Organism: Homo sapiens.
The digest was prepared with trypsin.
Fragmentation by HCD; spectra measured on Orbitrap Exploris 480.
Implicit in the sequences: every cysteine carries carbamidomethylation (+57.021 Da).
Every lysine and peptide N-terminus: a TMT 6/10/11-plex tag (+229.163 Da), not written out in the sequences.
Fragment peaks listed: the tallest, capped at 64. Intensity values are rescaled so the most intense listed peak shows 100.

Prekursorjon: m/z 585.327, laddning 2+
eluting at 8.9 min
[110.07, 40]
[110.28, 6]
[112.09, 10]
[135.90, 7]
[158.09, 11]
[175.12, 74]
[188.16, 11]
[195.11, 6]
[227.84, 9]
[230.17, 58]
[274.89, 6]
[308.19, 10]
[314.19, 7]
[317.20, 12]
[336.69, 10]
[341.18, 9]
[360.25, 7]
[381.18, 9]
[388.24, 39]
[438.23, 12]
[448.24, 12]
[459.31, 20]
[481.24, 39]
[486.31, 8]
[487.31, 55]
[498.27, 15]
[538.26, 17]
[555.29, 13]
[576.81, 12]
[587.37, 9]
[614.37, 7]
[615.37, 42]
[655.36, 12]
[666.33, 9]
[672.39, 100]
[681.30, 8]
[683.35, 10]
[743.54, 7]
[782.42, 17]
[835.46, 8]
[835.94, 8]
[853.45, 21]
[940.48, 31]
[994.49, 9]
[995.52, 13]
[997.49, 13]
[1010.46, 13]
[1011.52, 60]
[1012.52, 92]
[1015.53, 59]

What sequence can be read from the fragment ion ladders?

The precursor at m/z 585.327, charge 2+, has a neutral mass of 1168.639 Da.

The y series goes from the C-terminus, and its starting value is water plus a proton (19.018):
y1 175.12: +156.10 = R
y 498.27: +323.15 = tentatively H + W, order unknown
y 555.29: +57.02 = G
y 683.35: +128.06 = Q
y 782.42: +99.07 = V
y 853.45: +71.03 = A
Whole peptide (MH+) minus the last y ion: 316.20 = S with the terminal +229.16

b series, reading in from the N-terminus, initial value a proton (1.007):
b1 317.20: +316.19 = S with the terminal +229.16
b2 388.24: +71.04 = A
b3 487.31: +99.07 = V
b4 615.37: +128.06 = Q
b5 672.39: +57.02 = G

These steps get as far as SAVQG<323.15>R, leaving the gaps open.

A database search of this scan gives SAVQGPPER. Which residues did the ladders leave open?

- PPE: calculated 323.148, observed 323.15
Its calculated mass is 1168.640 Da, and the precursor gives 1168.639.

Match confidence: very high
Explained peaks:
112.09,immonium R-NH3
158.09,y1-NH3
175.12,y1
195.11,int PP
230.17,tag ion
317.20,b1
360.25,a2
381.18,int GPPE
388.24,b2
459.31,a3
481.24,y4-NH3
487.31,b3
498.27,y4
538.26,y5-NH3
555.29,y5
576.81,precursor-NH3++
587.37,a4
615.37,b4
655.36,b5-NH3
672.39,b5
683.35,y6
782.42,y7
853.45,y8